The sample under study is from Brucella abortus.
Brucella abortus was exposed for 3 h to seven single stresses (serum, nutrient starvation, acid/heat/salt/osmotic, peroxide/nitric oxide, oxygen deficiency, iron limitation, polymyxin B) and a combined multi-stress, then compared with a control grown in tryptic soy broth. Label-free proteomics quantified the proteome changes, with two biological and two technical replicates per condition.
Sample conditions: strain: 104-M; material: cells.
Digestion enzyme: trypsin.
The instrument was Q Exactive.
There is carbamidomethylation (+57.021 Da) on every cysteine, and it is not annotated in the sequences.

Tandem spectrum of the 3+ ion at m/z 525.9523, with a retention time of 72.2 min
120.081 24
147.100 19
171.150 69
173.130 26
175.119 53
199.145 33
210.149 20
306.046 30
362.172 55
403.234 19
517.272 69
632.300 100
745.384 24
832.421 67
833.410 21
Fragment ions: y1 (175.119), y3 (403.234), y4 (517.272), y5 (632.300), y6 (745.384), y7 (832.421), b2 (199.145), a2 (171.150), int VFD (362.172), imm(F) (120.081)
Matches:
1) VVVFDLASLDNLDR (very strong, 99%)
Modified residues: none
Theoretical neutral mass: 1574.8304 Da
Explained intensity: 82%
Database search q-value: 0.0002
Precursor neutral mass: 1574.835 Da